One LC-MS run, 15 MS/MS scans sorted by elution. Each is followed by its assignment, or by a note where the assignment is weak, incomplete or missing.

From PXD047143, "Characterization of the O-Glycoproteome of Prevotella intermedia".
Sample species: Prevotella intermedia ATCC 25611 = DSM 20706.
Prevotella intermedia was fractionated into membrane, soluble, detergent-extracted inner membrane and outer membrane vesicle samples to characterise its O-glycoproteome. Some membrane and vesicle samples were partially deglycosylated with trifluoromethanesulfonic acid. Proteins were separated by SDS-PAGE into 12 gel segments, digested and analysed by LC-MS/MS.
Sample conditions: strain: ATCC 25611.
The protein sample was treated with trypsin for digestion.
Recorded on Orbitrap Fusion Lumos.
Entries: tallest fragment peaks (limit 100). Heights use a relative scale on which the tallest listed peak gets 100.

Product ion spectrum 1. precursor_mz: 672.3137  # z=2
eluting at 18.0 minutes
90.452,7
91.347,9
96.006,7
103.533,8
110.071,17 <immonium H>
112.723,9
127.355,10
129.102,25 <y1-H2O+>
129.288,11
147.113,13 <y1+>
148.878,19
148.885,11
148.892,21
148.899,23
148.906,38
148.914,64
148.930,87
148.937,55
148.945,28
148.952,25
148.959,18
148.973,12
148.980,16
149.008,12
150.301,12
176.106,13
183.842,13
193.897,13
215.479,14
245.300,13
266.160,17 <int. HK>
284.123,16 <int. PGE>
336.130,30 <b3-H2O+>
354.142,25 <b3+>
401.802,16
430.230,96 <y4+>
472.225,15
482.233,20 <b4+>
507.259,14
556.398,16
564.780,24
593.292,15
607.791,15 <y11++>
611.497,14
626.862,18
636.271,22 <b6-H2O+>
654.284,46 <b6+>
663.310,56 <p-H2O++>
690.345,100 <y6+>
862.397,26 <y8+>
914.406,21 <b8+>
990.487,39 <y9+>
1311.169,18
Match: ESHKGDP(+15.99)FPGEK [65%]

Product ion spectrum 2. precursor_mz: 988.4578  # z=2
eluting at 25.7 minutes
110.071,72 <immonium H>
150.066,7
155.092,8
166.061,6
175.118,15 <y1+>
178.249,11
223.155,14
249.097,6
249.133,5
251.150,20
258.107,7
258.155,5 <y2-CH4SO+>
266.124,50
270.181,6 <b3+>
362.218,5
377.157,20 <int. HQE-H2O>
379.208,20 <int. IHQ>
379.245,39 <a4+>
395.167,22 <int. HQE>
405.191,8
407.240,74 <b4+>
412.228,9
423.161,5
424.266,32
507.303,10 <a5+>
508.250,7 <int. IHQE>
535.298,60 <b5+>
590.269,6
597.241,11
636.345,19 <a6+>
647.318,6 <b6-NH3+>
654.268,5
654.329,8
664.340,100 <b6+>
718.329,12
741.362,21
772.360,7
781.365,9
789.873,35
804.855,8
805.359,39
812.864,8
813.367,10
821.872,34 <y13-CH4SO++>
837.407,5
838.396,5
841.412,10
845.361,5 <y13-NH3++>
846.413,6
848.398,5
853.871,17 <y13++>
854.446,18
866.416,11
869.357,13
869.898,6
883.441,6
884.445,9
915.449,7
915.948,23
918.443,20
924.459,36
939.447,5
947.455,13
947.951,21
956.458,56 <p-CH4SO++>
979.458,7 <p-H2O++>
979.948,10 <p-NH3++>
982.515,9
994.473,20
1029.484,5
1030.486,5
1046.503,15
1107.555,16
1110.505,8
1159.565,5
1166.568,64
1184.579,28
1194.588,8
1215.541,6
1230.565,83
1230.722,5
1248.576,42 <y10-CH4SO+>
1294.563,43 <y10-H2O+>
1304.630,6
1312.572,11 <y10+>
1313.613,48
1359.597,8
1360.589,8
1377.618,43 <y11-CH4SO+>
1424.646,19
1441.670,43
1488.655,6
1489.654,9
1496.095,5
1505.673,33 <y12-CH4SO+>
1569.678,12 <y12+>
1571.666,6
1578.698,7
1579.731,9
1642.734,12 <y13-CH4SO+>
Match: GVIHQEWQLSQNAM(+31.99)M(+15.99)R [15%]; or GVIHQEW(+31.99)QLSQNAM(+15.99)MR [15%]; or GVIHQEW(+31.99)QLSQNAMM(+15.99)R [10%]

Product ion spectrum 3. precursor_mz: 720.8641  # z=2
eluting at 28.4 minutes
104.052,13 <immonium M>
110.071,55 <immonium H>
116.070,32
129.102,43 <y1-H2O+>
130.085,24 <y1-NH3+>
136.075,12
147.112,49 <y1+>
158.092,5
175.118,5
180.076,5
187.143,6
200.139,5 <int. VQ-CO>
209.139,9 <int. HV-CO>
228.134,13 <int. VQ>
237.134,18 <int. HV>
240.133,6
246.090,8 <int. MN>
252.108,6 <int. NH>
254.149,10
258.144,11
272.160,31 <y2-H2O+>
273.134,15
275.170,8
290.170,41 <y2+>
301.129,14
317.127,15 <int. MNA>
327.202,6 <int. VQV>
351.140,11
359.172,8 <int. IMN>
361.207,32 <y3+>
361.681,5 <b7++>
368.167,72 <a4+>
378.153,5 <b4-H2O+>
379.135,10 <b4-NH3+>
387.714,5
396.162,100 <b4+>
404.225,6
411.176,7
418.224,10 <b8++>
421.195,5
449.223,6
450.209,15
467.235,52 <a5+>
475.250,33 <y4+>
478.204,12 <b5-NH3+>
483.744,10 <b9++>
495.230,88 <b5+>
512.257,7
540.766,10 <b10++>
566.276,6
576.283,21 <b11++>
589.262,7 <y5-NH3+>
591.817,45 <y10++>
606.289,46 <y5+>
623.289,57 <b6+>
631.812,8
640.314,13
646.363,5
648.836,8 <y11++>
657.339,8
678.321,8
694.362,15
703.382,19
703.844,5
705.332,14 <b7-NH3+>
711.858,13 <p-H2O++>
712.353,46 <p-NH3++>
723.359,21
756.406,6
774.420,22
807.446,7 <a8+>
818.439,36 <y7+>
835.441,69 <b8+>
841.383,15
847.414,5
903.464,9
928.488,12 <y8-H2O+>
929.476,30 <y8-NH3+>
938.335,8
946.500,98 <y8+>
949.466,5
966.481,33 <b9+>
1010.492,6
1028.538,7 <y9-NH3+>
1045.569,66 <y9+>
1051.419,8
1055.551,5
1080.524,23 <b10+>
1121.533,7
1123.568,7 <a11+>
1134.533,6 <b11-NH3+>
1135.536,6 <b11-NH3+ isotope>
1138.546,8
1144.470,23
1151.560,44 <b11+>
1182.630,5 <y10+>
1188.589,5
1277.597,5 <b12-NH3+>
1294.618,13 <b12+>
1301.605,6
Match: SGNHVQVIMNAE(+14.02)K [90%]
Precursor mass error: -3.8 ppm

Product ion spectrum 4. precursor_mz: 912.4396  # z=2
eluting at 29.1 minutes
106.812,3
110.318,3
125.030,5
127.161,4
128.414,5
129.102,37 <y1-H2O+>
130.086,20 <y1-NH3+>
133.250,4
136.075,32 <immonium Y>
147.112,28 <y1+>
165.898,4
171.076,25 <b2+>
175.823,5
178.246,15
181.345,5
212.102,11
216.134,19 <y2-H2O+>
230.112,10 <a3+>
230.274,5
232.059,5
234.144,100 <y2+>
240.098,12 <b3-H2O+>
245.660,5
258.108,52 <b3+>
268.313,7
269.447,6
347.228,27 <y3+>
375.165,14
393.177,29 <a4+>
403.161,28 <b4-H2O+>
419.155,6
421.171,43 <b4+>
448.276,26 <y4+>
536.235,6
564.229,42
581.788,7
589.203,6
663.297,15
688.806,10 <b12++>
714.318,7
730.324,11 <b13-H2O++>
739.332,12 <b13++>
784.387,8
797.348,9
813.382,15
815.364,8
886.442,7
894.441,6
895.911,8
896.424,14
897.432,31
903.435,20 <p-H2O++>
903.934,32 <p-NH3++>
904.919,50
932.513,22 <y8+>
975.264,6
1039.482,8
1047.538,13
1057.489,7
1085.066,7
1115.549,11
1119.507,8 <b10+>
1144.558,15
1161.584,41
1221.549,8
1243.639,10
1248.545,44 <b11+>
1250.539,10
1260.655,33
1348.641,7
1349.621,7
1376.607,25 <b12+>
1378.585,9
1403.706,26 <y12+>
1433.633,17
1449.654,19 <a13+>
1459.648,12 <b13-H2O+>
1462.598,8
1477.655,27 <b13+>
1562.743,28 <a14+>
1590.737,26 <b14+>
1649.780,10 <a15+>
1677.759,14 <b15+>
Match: (+26.02)-SGSYEVNERAEQTLSK [85%]
Precursor mass error: -2.8 ppm | Protein: OmpA-like domain-containing protein (CTI16_00905, A0AAJ3V961) | Residues: 157-172 | Organism: Prevotella intermedia

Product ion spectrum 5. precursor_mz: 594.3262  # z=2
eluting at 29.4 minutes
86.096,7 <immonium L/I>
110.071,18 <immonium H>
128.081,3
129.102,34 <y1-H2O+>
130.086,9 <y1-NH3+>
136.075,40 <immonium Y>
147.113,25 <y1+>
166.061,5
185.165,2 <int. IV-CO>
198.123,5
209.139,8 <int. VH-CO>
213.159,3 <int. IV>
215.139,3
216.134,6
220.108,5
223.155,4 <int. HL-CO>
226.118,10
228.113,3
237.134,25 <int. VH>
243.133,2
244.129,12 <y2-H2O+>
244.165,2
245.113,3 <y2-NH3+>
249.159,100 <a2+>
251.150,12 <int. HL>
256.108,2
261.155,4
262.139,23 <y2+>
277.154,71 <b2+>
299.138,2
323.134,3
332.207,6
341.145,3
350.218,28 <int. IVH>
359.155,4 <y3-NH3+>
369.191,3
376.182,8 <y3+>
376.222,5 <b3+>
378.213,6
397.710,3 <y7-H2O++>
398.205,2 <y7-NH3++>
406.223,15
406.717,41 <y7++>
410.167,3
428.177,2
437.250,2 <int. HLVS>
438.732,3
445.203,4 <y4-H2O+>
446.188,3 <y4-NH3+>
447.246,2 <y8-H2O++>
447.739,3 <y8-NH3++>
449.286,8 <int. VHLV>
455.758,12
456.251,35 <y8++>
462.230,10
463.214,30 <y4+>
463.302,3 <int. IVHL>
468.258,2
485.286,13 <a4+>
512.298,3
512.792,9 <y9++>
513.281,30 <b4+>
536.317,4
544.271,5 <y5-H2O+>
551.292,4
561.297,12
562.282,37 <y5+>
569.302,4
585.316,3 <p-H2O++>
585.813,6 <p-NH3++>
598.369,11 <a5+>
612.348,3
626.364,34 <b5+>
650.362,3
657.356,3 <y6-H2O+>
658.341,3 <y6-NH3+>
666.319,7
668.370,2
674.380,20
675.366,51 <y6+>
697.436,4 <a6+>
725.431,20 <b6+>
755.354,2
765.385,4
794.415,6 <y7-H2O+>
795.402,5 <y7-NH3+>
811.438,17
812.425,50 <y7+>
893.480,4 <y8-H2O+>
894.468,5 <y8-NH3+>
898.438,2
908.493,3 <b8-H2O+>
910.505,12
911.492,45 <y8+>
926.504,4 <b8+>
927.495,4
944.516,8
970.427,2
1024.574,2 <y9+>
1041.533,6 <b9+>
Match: YIVHLVSNN(+0.98)K [98%]
Precursor mass error: +2.7 ppm | Protein: RagB/SusD family nutrient uptake outer membrane protein (CUB97_06185, A0A2M8M9H4) | Residues: 225-234 | Organism: Prevotella intermedia

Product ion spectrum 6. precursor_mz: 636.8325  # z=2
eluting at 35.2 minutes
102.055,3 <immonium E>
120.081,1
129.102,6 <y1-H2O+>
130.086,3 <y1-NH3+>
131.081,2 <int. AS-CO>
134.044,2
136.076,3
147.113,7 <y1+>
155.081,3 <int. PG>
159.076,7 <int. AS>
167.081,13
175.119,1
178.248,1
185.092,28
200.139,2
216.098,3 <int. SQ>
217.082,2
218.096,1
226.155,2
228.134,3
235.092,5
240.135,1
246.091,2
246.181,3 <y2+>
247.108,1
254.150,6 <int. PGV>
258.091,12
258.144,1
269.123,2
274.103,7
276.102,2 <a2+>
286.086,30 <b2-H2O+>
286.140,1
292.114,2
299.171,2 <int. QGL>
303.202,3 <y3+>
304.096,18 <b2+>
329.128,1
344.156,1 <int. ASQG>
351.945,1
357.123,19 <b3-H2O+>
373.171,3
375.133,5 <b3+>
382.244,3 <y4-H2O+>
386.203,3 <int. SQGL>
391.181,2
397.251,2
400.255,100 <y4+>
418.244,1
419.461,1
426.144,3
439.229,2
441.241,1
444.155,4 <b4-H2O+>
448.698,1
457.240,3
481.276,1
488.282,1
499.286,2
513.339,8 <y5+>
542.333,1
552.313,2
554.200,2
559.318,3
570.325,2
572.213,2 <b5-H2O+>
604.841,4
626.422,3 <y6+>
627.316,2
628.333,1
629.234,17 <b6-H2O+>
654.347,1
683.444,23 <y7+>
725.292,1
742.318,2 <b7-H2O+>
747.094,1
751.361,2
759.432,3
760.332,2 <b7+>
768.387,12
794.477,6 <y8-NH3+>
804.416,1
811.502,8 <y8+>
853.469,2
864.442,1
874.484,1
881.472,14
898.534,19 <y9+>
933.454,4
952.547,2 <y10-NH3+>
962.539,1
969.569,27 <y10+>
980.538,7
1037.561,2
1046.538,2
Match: (+43.01)-EMASQGLIPGVK [65%]

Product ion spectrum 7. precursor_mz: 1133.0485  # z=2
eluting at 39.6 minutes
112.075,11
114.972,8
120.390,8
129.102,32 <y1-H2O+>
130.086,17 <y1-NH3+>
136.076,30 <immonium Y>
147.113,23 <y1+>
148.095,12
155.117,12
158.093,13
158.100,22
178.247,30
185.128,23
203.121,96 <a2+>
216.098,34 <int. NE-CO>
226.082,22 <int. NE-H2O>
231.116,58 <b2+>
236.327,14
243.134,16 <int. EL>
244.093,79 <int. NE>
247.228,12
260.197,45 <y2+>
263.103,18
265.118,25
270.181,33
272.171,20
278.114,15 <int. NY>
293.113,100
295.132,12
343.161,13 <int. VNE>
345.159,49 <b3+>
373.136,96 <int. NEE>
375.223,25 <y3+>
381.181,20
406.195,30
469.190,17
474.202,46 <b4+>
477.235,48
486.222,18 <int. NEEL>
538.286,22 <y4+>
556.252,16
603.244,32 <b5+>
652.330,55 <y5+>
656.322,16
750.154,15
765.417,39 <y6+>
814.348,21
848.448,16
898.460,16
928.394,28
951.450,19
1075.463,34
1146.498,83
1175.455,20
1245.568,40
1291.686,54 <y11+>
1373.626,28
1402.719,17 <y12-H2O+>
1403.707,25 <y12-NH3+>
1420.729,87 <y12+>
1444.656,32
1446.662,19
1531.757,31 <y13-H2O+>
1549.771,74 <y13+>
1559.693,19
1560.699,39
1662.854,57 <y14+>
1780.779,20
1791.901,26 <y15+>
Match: MVNEELEES(-18.01)VTKELNYDLK [30%]; or MVNEELEESVT(-18.01)KELNYDLK [30%]; or MVNEELEESVTKE(-18.01)LNYDLK [25%]

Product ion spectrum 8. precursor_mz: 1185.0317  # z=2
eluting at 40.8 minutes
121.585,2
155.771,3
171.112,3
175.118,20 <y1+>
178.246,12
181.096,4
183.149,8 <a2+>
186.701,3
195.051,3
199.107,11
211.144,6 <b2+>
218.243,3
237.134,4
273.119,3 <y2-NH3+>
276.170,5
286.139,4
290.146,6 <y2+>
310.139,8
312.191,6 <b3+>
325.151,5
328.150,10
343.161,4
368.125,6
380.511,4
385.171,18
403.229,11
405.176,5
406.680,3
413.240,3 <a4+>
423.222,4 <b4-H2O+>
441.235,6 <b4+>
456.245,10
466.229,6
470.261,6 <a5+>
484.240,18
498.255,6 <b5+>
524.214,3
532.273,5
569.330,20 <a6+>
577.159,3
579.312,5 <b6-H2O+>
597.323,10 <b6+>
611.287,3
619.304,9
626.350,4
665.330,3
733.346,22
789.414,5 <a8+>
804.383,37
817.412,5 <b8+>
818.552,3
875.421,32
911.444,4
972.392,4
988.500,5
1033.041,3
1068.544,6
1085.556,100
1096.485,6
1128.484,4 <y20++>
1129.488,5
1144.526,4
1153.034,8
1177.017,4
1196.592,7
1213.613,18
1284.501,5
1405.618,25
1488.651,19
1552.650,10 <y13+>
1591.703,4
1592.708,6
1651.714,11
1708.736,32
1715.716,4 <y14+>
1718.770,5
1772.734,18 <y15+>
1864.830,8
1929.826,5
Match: LPTEGVGYMC(+119.00)QPLAANSEVDR [70%]

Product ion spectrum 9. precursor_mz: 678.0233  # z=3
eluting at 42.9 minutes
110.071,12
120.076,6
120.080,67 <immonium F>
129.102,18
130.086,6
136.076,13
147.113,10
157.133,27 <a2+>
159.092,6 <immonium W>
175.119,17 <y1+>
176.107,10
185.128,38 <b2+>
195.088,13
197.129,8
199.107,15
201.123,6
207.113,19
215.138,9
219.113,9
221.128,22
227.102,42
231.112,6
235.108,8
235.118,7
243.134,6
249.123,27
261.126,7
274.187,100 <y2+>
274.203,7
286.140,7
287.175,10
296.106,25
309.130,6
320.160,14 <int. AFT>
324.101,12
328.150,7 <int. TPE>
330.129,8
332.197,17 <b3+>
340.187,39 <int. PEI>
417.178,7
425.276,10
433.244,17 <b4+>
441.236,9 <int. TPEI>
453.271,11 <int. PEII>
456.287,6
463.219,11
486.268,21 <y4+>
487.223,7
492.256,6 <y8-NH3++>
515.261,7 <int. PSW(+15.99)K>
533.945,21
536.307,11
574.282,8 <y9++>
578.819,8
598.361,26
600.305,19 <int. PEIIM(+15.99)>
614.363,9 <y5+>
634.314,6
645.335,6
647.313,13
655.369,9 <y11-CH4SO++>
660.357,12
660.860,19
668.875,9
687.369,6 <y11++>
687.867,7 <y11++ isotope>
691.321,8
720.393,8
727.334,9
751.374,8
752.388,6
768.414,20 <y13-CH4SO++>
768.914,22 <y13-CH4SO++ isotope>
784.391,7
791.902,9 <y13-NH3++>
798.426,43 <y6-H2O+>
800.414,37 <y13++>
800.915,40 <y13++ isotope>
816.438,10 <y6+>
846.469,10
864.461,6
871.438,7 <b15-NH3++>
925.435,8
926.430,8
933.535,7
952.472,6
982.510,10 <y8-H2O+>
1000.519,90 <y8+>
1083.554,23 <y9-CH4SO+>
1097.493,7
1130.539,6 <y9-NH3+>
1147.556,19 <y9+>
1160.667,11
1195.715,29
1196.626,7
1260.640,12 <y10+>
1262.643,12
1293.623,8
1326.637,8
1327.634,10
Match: LAFTPEIIM(+15.99)PSW(+15.99)KPDVR [90%]
Precursor mass error: -0.9 ppm

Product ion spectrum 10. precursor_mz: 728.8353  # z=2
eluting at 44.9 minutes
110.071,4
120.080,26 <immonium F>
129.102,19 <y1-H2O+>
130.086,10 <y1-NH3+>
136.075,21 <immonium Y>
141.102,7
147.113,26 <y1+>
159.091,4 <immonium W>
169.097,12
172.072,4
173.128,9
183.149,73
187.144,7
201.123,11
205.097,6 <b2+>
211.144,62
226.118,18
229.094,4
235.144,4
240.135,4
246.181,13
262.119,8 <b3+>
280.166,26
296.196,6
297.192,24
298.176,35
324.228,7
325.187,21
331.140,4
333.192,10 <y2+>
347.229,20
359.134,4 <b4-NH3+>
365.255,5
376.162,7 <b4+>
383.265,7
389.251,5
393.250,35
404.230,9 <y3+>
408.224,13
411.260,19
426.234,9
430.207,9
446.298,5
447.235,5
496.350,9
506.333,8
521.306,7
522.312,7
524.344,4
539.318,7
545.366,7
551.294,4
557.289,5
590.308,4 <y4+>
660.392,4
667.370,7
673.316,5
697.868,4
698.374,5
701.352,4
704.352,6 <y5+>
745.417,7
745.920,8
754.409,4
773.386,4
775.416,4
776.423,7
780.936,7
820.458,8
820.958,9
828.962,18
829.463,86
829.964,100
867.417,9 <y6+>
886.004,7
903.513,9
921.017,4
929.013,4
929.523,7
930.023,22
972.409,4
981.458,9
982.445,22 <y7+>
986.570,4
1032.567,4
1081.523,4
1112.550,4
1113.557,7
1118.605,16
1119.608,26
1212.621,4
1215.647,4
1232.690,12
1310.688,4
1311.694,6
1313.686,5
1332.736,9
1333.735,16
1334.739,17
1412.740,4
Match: FGGNVN(+0.98)YNWAWK [90%]
Precursor mass error: -0.8 ppm

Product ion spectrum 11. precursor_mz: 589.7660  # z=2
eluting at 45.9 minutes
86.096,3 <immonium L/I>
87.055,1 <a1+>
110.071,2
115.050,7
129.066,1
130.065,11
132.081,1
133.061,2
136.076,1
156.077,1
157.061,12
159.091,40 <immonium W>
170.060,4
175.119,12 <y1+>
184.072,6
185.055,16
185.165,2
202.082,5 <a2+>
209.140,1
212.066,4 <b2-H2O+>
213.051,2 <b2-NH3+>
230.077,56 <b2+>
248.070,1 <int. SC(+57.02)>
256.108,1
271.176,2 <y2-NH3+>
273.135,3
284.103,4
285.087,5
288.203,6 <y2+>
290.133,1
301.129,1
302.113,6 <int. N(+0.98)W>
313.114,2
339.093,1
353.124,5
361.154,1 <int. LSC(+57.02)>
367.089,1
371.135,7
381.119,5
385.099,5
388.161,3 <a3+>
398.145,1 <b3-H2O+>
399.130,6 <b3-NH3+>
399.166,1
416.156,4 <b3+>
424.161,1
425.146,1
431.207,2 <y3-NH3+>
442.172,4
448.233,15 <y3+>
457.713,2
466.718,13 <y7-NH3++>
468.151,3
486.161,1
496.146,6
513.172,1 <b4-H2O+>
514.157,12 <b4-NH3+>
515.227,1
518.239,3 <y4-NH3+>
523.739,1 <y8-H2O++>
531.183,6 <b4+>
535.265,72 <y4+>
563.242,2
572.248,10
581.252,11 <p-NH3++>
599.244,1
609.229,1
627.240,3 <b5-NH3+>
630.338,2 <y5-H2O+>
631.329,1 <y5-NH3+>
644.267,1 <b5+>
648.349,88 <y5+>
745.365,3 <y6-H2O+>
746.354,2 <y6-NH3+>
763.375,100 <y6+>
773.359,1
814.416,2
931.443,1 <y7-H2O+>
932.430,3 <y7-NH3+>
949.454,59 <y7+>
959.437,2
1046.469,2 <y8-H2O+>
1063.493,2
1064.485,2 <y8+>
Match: NN(+0.98)WDLSC(+57.02)LR [65%]; or N(+0.98)NWDLSC(+57.02)LR [30%]

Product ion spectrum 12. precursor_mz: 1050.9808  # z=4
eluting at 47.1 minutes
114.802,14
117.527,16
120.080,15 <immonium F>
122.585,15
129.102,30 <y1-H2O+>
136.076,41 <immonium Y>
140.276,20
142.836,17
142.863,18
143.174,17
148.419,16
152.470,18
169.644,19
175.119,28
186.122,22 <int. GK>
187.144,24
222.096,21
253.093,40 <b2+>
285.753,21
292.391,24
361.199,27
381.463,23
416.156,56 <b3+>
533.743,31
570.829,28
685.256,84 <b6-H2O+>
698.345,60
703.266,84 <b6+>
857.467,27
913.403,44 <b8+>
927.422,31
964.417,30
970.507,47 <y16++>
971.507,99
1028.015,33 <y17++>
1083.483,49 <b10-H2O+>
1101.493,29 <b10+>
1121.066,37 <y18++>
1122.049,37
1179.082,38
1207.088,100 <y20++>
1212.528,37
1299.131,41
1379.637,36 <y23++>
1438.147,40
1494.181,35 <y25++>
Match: DHYEGTPLSTLNDC(+57.02)GQGN(+0.98)WDMPYRPTPLVFEYNGKK [80%]

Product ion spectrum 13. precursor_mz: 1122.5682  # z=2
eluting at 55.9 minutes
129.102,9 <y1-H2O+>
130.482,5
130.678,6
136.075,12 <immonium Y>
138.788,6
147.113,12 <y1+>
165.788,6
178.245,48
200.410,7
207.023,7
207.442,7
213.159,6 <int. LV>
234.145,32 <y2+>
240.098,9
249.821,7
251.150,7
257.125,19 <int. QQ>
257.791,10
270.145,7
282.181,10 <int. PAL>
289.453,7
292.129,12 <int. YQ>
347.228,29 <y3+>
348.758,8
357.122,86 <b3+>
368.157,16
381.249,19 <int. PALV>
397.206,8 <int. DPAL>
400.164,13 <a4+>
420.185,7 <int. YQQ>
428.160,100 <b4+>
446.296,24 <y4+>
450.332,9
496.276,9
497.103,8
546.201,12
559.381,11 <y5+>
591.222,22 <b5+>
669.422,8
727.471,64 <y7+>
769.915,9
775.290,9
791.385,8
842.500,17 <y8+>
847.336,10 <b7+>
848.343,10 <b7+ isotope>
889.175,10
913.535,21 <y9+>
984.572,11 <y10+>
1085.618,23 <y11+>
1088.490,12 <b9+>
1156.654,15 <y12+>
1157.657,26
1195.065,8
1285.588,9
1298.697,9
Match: (-18.01)-EMNAYQQQLATAADPALVISK [75%]

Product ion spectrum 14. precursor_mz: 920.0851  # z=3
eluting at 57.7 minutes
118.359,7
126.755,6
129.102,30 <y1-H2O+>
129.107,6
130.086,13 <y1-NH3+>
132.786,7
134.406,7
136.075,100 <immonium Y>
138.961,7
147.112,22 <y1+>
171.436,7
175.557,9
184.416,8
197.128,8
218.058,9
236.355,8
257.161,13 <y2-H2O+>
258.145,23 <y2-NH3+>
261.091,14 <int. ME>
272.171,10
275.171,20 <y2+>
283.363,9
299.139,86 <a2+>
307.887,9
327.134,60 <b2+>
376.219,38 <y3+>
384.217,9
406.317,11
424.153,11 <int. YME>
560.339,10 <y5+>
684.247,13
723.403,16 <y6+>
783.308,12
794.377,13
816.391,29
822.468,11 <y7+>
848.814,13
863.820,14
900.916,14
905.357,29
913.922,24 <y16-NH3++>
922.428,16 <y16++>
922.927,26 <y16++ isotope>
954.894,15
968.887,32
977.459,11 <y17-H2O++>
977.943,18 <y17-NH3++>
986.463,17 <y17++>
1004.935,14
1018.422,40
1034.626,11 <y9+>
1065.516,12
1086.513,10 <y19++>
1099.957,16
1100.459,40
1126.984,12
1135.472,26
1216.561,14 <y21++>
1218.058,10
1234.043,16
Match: YYMESIQPDSNPTC(+57.02)LVVYALTQK + a calcium ion in place of two protons (+37.947 Da) (site open) [90%]

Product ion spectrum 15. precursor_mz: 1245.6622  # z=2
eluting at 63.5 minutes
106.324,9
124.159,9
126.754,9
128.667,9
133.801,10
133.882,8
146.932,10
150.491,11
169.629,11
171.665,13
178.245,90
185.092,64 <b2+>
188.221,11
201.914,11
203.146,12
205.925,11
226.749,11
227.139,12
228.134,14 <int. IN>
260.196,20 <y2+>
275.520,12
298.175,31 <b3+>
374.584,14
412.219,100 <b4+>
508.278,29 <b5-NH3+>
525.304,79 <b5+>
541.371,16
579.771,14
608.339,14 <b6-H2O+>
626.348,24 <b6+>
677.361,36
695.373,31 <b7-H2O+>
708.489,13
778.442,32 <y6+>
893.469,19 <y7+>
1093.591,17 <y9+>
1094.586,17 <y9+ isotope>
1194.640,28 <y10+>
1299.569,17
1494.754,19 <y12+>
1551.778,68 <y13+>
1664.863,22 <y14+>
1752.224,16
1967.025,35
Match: (+26.02)-SAINITSLLGNWTSLDKNFEIK [85%]
Precursor mass error: -2.7 ppm